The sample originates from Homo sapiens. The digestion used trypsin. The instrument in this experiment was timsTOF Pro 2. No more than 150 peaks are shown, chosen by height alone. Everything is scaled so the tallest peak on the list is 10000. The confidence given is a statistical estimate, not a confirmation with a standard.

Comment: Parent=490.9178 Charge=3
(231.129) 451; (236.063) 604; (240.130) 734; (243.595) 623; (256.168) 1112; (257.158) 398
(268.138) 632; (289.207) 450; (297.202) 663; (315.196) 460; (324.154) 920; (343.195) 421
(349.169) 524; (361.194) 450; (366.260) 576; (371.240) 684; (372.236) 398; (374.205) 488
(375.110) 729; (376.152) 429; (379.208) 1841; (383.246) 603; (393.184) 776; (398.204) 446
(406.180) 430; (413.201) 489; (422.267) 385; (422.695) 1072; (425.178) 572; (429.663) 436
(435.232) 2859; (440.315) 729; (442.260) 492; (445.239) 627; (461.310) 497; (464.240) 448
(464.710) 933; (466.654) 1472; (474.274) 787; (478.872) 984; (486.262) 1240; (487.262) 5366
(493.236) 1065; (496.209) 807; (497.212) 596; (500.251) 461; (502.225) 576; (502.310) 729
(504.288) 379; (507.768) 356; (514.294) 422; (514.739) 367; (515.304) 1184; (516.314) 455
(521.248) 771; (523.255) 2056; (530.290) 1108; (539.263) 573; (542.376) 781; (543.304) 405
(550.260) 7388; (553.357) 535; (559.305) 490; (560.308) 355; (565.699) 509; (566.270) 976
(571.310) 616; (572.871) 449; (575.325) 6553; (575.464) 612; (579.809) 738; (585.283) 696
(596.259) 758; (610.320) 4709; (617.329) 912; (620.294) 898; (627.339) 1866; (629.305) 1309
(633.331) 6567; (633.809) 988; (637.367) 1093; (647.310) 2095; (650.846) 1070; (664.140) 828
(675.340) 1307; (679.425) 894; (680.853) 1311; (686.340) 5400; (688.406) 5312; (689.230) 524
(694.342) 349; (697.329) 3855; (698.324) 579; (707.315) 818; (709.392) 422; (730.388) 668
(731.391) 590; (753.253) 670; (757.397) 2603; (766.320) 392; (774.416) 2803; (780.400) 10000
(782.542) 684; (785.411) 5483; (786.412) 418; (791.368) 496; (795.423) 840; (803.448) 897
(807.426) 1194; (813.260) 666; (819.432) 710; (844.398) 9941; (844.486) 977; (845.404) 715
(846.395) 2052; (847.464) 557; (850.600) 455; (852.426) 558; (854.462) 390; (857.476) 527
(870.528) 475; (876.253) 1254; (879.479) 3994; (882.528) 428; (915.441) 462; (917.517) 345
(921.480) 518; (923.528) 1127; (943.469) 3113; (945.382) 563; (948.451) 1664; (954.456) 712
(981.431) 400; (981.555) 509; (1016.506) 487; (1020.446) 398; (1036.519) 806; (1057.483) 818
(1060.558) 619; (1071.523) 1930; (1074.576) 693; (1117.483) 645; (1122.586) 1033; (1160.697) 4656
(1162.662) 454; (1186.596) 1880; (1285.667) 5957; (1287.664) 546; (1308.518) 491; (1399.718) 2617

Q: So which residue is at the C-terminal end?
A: Arginine, written R.

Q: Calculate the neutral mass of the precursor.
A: (m/z − 1.00728) × 3 = 1469.732 Da.

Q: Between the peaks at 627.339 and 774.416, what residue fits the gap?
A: The residue mass of phenylalanine (F) is 147.068, which matches the gap of 147.077.

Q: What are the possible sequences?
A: ANVDKVFFDLM[Oxidation]R
Confidence: 99%

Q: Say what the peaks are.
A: a3 at 257.158; internal-VDK at 343.195; y5 2+ at 349.169; y3-CH4SO at 371.240; internal-DLM[Oxidation] at 376.152; y6 2+ at 422.695; y3 at 435.232; y4-CH4SO at 486.262; internal-FFDL at 523.255; y4 at 550.260; y9-NH3 2+ at 585.283; b6-NH3 at 610.320; b6 at 627.339; y5-CH4SO at 633.331; y5 at 697.329; b7-NH3 at 757.397; b7 at 774.416; y6-CH4SO at 780.400; y6 at 844.398; y6 M+1 at 845.404; b8 at 921.480; y7 at 943.469; b9 at 1036.519; y9-CH4SO at 1122.586; y9 at 1186.596; y10 at 1285.667; y11 at 1399.718